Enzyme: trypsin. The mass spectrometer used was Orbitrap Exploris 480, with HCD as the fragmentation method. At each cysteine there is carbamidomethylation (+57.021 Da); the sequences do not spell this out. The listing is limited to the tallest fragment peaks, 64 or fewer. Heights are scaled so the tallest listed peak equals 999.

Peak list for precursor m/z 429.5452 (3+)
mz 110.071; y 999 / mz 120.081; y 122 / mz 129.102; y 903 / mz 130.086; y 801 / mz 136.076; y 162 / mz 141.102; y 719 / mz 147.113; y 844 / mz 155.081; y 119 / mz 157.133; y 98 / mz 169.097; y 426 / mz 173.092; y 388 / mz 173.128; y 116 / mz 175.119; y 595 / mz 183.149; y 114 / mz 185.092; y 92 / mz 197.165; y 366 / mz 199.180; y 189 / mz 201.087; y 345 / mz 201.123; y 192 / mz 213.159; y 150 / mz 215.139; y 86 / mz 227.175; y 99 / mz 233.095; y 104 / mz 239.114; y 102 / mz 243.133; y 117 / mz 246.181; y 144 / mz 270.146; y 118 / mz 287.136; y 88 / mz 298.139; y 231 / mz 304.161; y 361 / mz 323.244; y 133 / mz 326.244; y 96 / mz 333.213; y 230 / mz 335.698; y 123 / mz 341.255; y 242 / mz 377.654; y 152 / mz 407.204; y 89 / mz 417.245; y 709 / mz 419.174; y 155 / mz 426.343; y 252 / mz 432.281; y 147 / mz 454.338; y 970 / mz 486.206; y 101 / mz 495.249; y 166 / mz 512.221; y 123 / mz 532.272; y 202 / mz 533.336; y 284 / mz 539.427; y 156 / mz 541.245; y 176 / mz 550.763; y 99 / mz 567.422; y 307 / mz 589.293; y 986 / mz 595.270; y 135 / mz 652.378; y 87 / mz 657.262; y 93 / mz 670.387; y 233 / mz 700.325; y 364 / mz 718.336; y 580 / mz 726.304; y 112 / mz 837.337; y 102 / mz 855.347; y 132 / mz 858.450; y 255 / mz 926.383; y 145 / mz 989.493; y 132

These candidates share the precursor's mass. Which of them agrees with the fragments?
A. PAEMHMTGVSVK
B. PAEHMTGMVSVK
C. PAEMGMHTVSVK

Choice C, PAEMGMHTVSVK.

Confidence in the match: very strong
Ion assignments: 110.071: Imm-H, 129.102: y1-H2O+, 147.113: y1+, 130.086: y1-NH3+, 141.102: a2+, 169.097: b2+, 858.450: y8+, 670.387: y6+, 298.139: b3+, 333.213: y3+, 495.249: y9++, 419.174: b8-H2O++, 377.654: b7++, 432.281: y4+, 246.181: y2+, 855.347: b8+, 989.493: y9+, 512.221: b10-H2O++, 335.698: y6++, 270.146: a3+, 837.337: b8-H2O+, 486.206: b5+, 550.763: y10-H2O++, 652.378: y6-H2O+